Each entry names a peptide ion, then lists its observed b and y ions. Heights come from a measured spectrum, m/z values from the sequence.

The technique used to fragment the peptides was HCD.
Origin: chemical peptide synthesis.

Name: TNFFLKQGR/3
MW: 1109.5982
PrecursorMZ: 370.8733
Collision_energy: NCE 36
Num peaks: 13
175.119 27 y(1)
216.098 16 b(2)
232.140 28 y(2)
244.651 9 y(4)^2
301.193 10 y(5)^2
360.199 79 y(3)
363.166 3 b(3)
374.727 9 y(6)^2
448.261 2 y(7)^2
488.294 100 y(4)
601.378 89 y(5)
748.446 35 y(6)
895.515 2 y(7)

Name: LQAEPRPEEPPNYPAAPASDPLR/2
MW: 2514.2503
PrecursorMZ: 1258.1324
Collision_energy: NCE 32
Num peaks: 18
175.119 7 y(1)
242.150 2 b(2)
313.187 2 b(3)
385.256 100 y(3)
695.383 6 b(6)
733.375 2 y(14)^2
755.405 4 y(7)
921.479 8 b(8)
994.532 4 y(10)
1037.521 43 y(19)^2
1050.521 24 b(9)
1137.561 1 y(21)^2
1465.743 18 y(14)
1521.733 2 b(13)
1594.786 4 y(15)
1689.823 4 b(15)
1760.860 2 b(16)
1820.881 4 y(17)

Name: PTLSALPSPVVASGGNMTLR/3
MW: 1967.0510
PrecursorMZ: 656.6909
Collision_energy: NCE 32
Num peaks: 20
175.119 17 y(1)
199.108 14 b(2)
288.203 6 y(2)
312.192 4 b(3)
389.251 10 y(3)
399.224 4 b(4)
470.261 14 b(5)
520.291 10 y(4)
583.345 49 b(6)
634.334 7 y(5)
691.356 26 y(6)
693.364 4 y(14)^2
748.377 65 y(7)
767.430 29 b(8)
835.409 100 y(8)
906.446 93 y(9)
963.551 45 b(10)
1005.515 54 y(10)
1062.619 5 b(11)
1104.583 5 y(11)

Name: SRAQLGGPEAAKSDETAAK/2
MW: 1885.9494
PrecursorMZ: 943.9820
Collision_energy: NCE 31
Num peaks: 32
147.113 15 y(1)
218.150 28 y(2)
244.140 13 b(2)
289.187 45 y(3)
315.178 8 b(3)
390.235 58 y(4)
443.236 24 b(4)
484.251 10 b(10)^2
519.277 61 y(5)
519.770 8 b(11)^2
556.320 39 b(5)
613.342 33 b(6)
634.304 14 y(6)
670.363 41 b(7)
684.847 33 b(14)^2
721.336 46 y(7)
749.368 21 b(15)^2
799.892 28 b(16)^2
835.411 58 b(17)^2
849.431 26 y(8)
870.929 81 b(18)^2
896.458 72 b(9)
920.468 22 y(9)
967.496 59 b(10)
991.505 21 y(10)
1038.533 100 b(11)
1166.628 51 b(12)
1217.601 10 y(12)
1274.622 8 y(13)
1331.644 16 y(14)
1368.687 53 b(14)
1497.729 20 b(15)

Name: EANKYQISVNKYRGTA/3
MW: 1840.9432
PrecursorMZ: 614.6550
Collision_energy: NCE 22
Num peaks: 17
201.087 15 b(2)
405.217 30 y(7)^2
443.225 10 b(4)
454.751 26 y(8)^2
498.267 41 y(9)^2
554.809 13 y(10)^2
567.289 44 y(5)
618.838 32 y(11)^2
638.338 10 b(11)^2
695.383 22 y(6)
700.370 100 y(12)^2
734.347 22 b(6)
764.418 27 y(13)^2
809.426 64 y(7)
821.439 48 y(14)^2
908.495 21 y(8)
995.527 22 y(9)

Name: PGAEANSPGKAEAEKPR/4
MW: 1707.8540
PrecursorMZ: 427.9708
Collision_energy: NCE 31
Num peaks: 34
155.081 11 b(2)
175.119 5 y(1)
200.637 1 y(3)^2
226.119 7 b(3)
265.158 1 y(4)^2
272.172 22 y(2)
300.677 7 y(5)^2
355.161 18 b(4)
361.537 37 y(10)^3
390.547 6 y(11)^3
400.267 13 y(3)
400.717 6 y(7)^2
426.198 18 b(5)
452.241 2 y(13)^3
464.764 9 y(8)^2
493.275 30 y(9)^2
495.255 3 y(14)^3
512.255 1 b(16)^3
518.934 3 y(15)^3
529.309 7 y(4)
537.941 6 y(16)^3
540.241 18 b(6)
541.801 100 y(10)^2
585.317 20 y(11)^2
600.346 11 y(5)
627.273 4 b(7)
642.339 10 y(12)^2
677.857 13 y(13)^2
729.389 11 y(6)
742.379 8 y(14)^2
781.348 2 b(9)
800.426 20 y(7)
928.521 1 y(8)
985.543 3 y(9)

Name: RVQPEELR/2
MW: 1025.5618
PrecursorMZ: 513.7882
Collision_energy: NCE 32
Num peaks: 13
175.119 63 y(1)
256.177 2 b(2)
288.203 60 y(2)
305.669 1 b(5)^2
370.190 1 b(6)^2
384.235 30 b(3)
417.246 17 y(3)
610.331 30 b(5)
643.341 31 y(5)
739.373 100 b(6)
771.400 14 y(6)
852.457 36 b(7)
870.468 37 y(7)

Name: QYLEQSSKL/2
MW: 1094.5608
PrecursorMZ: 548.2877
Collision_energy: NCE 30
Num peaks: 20
132.102 19 y(1)
260.197 36 y(2)
281.663 2 y(5)^2
292.129 26 b(2)
346.185 2 y(6)^2
347.229 25 y(3)
402.727 13 y(7)^2
405.213 14 b(3)
434.261 64 y(4)
482.740 37 b(8)^2
484.258 3 y(8)^2
534.256 8 b(4)
562.320 66 y(5)
662.314 3 b(5)
691.362 96 y(6)
749.346 1 b(6)
804.446 100 y(7)
836.378 3 b(7)
964.473 2 b(8)
967.509 17 y(8)

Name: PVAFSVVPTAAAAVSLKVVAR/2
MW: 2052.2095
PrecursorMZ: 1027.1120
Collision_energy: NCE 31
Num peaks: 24
175.119 1 y(1)
197.128 5 b(2)
268.166 13 b(3)
345.224 1 y(3)
415.234 10 b(4)
444.293 1 y(4)
502.266 8 b(5)
601.334 12 b(6)
677.414 4 y(14)^2
700.403 11 b(7)
726.948 2 y(15)^2
772.504 3 y(7)
893.533 1 y(18)^2
929.051 1 y(19)^2
942.609 2 y(9)
1013.647 3 y(10)
1084.684 4 y(11)
1155.721 1 y(12)
1256.769 2 y(13)
1353.821 100 y(14)
1452.890 22 y(15)
1551.958 5 y(16)
1638.990 7 y(17)
1786.058 1 y(18)

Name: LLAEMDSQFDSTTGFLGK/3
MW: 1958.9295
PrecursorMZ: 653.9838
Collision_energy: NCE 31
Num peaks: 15
147.113 41 y(1)
204.134 58 y(2)
227.175 100 b(2)
298.213 24 b(3)
317.218 34 y(3)
427.255 22 b(4)
464.287 15 y(4)
521.308 34 y(5)
558.296 10 b(5)
622.356 12 y(6)
673.323 28 b(6)
723.404 13 y(7)
810.436 22 y(8)
925.463 19 y(9)
1072.531 17 y(10)

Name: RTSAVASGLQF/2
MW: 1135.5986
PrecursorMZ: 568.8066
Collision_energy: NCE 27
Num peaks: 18
166.086 23 y(1)
293.669 3 b(6)^2
294.145 22 y(2)
337.185 1 b(7)^2
365.696 7 b(8)^2
407.229 2 y(3)
416.225 2 b(4)
422.238 9 b(9)^2
464.250 1 y(4)
486.267 2 b(10)^2
515.294 19 b(5)
551.282 4 y(5)
586.331 23 b(6)
622.320 3 y(6)
673.363 18 b(7)
730.384 100 b(8)
843.468 82 b(9)
971.527 23 b(10)

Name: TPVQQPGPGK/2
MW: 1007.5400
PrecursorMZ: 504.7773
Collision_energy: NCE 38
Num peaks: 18
147.113 6 y(1)
199.108 18 b(2)
204.134 5 y(2)
228.134 6 y(5)^2
298.176 8 b(3)
301.187 26 y(3)
356.193 4 y(7)^2
358.208 14 y(4)
405.727 1 y(8)^2
426.235 5 b(4)
454.253 31 y(9)^2
455.261 100 y(5)
554.293 7 b(5)
583.320 6 y(6)
708.367 3 b(7)
711.378 23 y(7)
810.447 26 y(8)
907.500 5 y(9)

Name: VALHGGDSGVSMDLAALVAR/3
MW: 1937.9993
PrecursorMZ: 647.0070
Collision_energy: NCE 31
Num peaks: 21
171.113 12 b(2)
175.119 29 y(1)
246.156 15 y(2)
345.224 26 y(3)
421.256 8 b(4)
447.227 8 b(10)^2
458.309 34 y(4)
490.743 21 b(11)^2
529.346 77 y(5)
556.264 6 b(12)^2
600.383 100 y(6)
613.777 22 b(13)^2
650.326 10 b(7)
713.467 36 y(7)
794.379 36 b(9)
828.494 53 y(8)
893.448 56 b(10)
959.534 14 y(9)
980.480 24 b(11)
1046.566 24 y(10)
1226.547 25 b(13)